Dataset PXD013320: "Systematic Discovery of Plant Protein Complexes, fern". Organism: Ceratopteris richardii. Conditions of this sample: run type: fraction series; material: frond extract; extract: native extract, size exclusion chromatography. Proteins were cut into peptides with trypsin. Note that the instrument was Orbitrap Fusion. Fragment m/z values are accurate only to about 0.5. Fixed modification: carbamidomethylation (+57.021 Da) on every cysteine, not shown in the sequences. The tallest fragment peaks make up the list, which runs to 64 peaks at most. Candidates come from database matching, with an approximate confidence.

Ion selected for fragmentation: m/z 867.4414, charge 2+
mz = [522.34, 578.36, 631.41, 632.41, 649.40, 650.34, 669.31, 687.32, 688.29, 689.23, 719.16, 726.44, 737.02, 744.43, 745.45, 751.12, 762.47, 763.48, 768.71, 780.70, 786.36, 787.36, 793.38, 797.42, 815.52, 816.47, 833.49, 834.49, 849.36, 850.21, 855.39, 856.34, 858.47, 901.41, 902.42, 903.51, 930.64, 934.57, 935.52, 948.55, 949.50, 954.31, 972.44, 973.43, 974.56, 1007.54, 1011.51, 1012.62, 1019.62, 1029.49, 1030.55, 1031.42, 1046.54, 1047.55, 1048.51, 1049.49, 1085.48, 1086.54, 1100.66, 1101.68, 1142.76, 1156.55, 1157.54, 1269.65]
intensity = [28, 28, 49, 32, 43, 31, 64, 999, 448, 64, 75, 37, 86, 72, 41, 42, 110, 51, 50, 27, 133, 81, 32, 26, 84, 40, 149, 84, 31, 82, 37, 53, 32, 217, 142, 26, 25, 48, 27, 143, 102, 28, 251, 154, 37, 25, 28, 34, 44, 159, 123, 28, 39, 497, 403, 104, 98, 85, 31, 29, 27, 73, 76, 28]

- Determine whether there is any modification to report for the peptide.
  No, none.

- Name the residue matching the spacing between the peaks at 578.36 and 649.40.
  They sit 71.04 apart, and that matches alanine (A) (residue mass 71.04).

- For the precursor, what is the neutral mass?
  It is 1732.868 Da, since (m/z − 1.00728) × 2 gives that value.

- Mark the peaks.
  578.36 [b5], 631.41 [b6-H2O], 649.40 [b6], 669.31 [y6-H2O], 687.32 [y6], 688.29 [y6 iso1], 744.43 [b7-H2O], 762.47 [b7], 763.48 [b7 iso1], 786.36 [y7], 787.36 [y7 iso1], 815.52 [b8-H2O], 816.47 [b8-H2O iso1], 833.49 [b8], 834.49 [b8 iso1], 858.47 [precursor-H2O^2+], 901.41 [y8], 902.42 [y8 iso1], 948.55 [b9], 949.50 [b9 iso1], 972.44 [y9], 973.43 [y9 iso1], 1019.62 [a10], 1029.49 [b10-H2O], 1030.55 [b10-H2O iso1], 1047.55 [b10], 1048.51 [b10 iso1], 1085.48 [y10], 1086.54 [y10 iso1], 1156.55 [y11], 1269.65 [y12]

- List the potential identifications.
  TTYVLALADVPGTHEF (confidence 99%)

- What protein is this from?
  Sedoheptulose-1,7-bisphosphatase, chloroplastic (KP509_06G067900, A0A8T2ULA7), residues 221 to 236.

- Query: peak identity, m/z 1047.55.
  m/z 1047.55 is assigned as b10, that is, the first 10 residues (TTYVLALADV), charge 1+.

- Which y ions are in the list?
  y6, y7, y8, y9, y10, y11 and y12.

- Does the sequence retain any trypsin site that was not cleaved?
  It has none.